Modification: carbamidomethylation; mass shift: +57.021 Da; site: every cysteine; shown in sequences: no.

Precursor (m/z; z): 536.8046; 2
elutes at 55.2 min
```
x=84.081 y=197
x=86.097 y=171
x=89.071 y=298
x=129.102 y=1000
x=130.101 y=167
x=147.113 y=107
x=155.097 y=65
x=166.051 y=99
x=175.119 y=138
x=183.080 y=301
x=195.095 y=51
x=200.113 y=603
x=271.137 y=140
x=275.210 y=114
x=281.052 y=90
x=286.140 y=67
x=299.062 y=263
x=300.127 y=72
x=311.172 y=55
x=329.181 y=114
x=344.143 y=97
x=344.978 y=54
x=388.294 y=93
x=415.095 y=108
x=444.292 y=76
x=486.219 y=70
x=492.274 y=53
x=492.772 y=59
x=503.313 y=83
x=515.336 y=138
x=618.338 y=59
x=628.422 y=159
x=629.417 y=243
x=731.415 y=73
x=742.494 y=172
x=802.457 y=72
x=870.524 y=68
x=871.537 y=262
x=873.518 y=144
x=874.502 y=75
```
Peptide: AQAALDDLKK (prob. 99%)
Modifications: none | Chemical formula: C46H81N13O16 | Calculated mass: 1071.5924 Da | Share of listed intensity explained: 38% | Organism: Streptococcus pneumoniae | Measured neutral mass: 1071.595 Da
Peak labels: 84.081 imm K-NH3 | 86.097 imm L/I | 129.102 y1-H2O+ | 147.113 y1+ | 271.137 b3+ | 275.210 y2+ | 388.294 y3+ | 492.274 y9-H2O++ | 492.772 y9-NH3++ | 503.313 y4+ | 618.338 y5+ | 731.415 y6+ | 802.457 y7+ | 873.518 y8+

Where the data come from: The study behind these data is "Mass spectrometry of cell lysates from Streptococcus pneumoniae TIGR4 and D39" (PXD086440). Species listed for the study: Streptococcus pneumoniae TIGR4 and Streptococcus pneumoniae D39. Conditions of this sample: strain: TIGR4; genotype: wild type; material: cell lysate; extract: size-exclusion fractions 4-5, >10 kDa, SDS-PAGE band. The protease here was trypsin. Instrument used: Q Exactive HF.